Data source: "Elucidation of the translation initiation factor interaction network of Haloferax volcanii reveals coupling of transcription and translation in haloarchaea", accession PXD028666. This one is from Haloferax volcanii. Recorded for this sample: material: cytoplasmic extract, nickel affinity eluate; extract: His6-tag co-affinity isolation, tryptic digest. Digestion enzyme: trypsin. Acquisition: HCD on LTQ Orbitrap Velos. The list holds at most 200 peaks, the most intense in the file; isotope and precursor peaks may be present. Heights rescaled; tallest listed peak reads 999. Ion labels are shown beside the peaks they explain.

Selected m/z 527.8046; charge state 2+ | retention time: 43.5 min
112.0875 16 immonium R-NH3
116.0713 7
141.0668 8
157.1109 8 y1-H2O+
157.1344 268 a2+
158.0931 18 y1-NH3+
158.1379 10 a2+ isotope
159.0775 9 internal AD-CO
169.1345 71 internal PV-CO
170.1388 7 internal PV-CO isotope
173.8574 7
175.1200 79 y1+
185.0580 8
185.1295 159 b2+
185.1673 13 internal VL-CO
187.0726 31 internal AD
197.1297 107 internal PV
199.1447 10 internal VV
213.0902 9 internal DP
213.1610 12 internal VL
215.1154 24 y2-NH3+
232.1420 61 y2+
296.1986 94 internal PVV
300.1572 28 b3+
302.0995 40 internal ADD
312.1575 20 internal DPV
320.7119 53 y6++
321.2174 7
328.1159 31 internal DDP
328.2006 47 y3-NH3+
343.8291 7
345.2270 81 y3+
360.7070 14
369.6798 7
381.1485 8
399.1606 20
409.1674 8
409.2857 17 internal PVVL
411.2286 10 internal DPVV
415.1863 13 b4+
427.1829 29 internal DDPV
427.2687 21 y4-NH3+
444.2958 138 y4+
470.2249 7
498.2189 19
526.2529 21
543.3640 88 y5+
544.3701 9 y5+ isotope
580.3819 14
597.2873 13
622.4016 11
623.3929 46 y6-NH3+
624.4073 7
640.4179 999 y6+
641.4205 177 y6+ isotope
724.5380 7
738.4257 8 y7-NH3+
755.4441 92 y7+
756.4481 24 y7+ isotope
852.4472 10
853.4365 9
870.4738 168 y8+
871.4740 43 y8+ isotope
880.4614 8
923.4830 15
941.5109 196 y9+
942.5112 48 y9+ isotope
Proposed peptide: IADDPVVLGR, 90%
Matched intensity: 93% | Organism: Haloferax volcanii | Observed mass: 1053.595 Da